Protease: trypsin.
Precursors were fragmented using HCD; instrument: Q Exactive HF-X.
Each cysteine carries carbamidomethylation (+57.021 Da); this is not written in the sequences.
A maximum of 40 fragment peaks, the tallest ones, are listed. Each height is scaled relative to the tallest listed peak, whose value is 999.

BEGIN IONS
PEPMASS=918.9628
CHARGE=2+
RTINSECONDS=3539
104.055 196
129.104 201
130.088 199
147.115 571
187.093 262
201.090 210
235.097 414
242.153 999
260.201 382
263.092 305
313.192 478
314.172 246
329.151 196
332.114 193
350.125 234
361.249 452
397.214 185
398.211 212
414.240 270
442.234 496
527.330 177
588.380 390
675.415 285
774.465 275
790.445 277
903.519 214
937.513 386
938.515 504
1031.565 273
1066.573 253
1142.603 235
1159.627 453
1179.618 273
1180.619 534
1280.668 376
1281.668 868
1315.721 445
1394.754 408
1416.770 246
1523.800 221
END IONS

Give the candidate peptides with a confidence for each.
MMSATGVQQEWSQLLK (near certain)

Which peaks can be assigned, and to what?
| m/z | ion |
|---|---|
| 147.115 | y1 |
| 1159.627 | y9 |
| 1315.721 | y11 |
| 235.097 | a2 |
| 588.380 | y5 |
| 260.201 | y2 |
| 263.092 | b2 |
| 774.465 | y6 |
| 1031.565 | y8 |
| 1416.770 | y12 |
| 1142.603 | y9-17 |
| 350.125 | b3 |
| 129.104 | y1-18 |
| 130.088 | y1-17 |
| 104.055 | M immonium |
| 332.114 | b3-18 |
Apparently also in the isolation window: GALAELTNQFDSNLTIK [z=2] - b3 242.153, b4 313.192, y3 361.249, b5 442.234, y6 675.415, y7 790.445, y8 937.513, y10 1179.618, y11 1280.668